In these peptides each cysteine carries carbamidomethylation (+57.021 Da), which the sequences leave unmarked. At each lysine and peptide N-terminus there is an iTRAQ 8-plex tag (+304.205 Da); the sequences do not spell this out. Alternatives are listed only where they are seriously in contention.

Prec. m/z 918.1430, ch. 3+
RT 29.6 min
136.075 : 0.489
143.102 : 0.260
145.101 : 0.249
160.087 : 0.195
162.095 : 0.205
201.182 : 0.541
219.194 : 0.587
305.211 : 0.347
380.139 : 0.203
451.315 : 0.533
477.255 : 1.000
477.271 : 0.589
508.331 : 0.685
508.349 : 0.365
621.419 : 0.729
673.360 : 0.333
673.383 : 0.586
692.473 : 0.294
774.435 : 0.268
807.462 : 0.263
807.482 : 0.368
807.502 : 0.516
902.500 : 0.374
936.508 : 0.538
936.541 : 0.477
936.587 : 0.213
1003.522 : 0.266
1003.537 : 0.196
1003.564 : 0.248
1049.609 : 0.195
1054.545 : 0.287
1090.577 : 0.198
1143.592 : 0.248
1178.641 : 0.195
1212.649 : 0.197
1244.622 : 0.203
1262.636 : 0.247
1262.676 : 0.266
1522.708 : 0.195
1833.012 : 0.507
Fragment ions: 451.32 [y1], 508.35 [y2], 621.42 [y3], 692.47 [y4], 807.48 [y5], 936.54 [y6], 1049.61 [y7], 477.26 [b2], 673.38 [b4], 774.44 [b5], 902.50 [b6], 1003.54 [b7], 1090.58 [b8], 1262.64 [b10], 1143.59 [b9-18], 1244.62 [b10-18], 1522.71 [b12-18], 136.08 [imm Y], 305.21 [intact tag]
Peptide candidates: {"GDPVTQTSATYDYLEN(deam)ALGK": "99%"}
Mods: deamidation on N16; Monoisotopic mass: 2751.4064 Da; Mass error: +0.3 ppm; Matched intensity: 50%; Bond coverage: 14 of 19; From protein: glutathione transferase (Ahy_B06g082149, A0A444YMV2); Taxon: Arachis hypogaea; Precursor neutral mass: 2751.407 Da

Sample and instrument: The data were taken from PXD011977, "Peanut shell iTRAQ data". The sample was sourced from Arachis hypogaea. Sample details: run type: fraction series; material: shell; extract: high-pH reversed-phase peptide fraction; itraq channels: mixed treatment conditions. Proteolytic enzyme: trypsin. Instrument | TripleTOF 5600.